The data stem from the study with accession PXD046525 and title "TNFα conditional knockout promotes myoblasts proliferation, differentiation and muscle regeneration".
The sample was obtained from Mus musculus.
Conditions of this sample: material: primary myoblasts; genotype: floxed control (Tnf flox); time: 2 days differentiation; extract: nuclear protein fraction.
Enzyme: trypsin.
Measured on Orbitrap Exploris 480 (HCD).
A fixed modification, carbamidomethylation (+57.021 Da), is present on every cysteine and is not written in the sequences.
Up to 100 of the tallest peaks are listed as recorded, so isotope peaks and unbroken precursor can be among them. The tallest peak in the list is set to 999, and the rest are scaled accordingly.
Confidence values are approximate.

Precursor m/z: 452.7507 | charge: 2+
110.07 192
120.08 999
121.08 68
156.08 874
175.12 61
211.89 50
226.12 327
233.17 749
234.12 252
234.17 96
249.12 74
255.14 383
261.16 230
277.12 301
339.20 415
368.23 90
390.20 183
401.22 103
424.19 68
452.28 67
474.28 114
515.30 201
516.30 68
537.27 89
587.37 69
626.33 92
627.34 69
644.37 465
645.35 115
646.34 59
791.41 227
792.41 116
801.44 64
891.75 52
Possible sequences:
* LFEFLVH (99%)
Mods: none
Formula: C46H65N9O10
Monoisotopic mass: 903.4854 Da
Precursor mass error: +1.6 ppm
Explained intensity: 70%
Bonds covered: 6 of 6
Protein match: SWI/SNF-related matrix-associated actin-dependent regulator of chromatin subfamily D member 3 (Smarcd3, Q6P9Z1)
Species: Mus musculus
Termini: one end was not made by the enzyme
Order taken from the database: none
Peaks accounted for: 110.07 (immonium H); 120.08 (immonium F); 121.08 (immonium F iso1); 156.08 (y1); 233.17 (a2); 234.17 (a2 iso1); 249.12 (int. FE-CO); 255.14 (y2); 261.16 (b2); 277.12 (int. FE); 368.23 (y3); 390.20 (b3); 424.19 (int. FEF); 515.30 (y4); 516.30 (y4 iso1); 537.27 (b4); 626.33 (y5-H2O); 627.34 (y5-H2O iso1); 791.41 (y6); 792.41 (y6 iso1)